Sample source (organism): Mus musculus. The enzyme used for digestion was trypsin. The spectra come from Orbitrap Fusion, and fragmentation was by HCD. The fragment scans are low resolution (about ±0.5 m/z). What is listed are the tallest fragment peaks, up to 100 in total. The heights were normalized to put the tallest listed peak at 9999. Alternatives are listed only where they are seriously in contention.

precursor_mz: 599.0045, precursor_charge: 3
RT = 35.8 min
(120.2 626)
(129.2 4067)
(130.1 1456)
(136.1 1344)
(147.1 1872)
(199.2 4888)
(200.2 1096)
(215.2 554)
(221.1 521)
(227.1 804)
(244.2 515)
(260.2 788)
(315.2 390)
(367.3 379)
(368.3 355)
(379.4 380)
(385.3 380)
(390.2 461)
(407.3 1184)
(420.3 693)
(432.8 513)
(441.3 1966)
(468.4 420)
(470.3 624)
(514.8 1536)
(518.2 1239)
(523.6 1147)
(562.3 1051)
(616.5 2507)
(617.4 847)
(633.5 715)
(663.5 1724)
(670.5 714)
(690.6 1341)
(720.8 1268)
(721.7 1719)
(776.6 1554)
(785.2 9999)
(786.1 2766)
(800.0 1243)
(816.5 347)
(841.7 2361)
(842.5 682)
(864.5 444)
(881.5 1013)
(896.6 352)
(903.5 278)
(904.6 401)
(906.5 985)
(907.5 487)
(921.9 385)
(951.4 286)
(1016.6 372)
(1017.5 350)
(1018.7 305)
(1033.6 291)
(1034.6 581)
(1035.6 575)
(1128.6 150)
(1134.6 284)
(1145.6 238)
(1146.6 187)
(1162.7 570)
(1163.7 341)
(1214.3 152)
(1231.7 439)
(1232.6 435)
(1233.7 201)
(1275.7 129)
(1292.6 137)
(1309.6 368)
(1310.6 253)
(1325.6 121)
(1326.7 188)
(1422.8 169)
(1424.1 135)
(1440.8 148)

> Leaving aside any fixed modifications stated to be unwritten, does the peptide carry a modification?
No modification to report.

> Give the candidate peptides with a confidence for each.
  LIKDYQQKEIEFLK: 0.99

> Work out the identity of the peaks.
120.2: imm F
129.2: y1-H2O
136.1: imm Y
147.1: y1
199.2: a2
227.1: b2
260.2: y2
407.3: y3
470.3: b4
518.2: y4-H2O or y8 2+
523.6: y12 3+
633.5: b5
663.5: y10 2+
720.8: y11 2+
785.2: y12 2+
841.7: y13 2+
906.5: y7
907.5: y7 isotope
1016.6: y8-H2O
1034.6: y8
1145.6: y9-NH3
1162.7: y9
1163.7: y9 isotope
1325.6: y10
1440.8: y11

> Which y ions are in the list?
y1, y2, y3, y7, y8, y9, y10, y11, y12 and y13.

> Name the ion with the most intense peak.
m/z 785.2 represents y12 2+, namely the last 12 residues (KDYQQKEIEFLK), charge 2+.